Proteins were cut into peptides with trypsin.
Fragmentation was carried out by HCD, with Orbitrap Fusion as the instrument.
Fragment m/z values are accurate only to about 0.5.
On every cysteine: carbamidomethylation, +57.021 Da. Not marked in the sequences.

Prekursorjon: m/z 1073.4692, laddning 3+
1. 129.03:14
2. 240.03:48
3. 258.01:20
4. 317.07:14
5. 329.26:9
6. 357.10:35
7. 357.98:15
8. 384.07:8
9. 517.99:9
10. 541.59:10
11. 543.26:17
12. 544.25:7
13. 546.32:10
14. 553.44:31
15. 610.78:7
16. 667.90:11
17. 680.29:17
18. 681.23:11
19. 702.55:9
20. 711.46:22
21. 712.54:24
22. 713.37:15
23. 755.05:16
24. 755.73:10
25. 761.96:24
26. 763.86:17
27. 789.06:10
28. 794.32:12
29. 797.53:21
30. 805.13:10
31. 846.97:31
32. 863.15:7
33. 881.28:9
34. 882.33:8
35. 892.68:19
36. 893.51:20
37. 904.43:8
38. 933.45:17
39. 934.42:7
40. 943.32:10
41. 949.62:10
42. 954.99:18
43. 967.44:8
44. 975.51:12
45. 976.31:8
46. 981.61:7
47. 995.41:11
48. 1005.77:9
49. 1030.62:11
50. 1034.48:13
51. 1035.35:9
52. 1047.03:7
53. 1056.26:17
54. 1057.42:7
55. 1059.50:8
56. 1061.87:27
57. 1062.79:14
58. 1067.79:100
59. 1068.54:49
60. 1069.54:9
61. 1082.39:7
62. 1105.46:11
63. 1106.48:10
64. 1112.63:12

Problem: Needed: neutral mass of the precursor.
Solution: In daltons, 3217.386, from (m/z − 1.00728) × 3.

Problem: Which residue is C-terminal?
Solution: The residue is lysine (K).

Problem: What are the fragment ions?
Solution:
  546.32 y4
  933.45 y8
  1034.48 y9
  1105.46 y10
  553.44 y10++
  610.78 y11++
  667.90 y12++
  711.46 y13++
  761.96 y14++
  797.53 y15++
  846.97 y16++
  904.43 y17++
  1112.63 y21++
  954.99 y26+++
  1030.62 y28+++
  258.01 b2
  357.10 b3
  543.26 b4
  680.29 b5
  794.32 b6
  881.28 b7
  995.41 b8
  1082.39 b9
  763.86 b13++
  240.03 b2-H2O
  967.44 a8
  1067.79 parent-H2O+++
  544.25 b4 isotope
  934.42 y8 isotope
  1035.35 y9 isotope

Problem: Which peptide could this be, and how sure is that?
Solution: (ac)-SQVWHNSNSQSNDVATSNDATGSNERNEK, probability 0.99

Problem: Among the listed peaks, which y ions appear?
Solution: y4, y8, y9, y10, y11, y12, y13, y14, y15, y16, y17, y21, y26 and y28.

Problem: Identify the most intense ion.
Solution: Peak m/z 1067.79 -> parent-H2O+++: the whole peptide after loss of water.

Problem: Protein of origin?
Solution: Transcriptional regulatory protein SIN3 (SIN3, P22579), residues 2 to 30.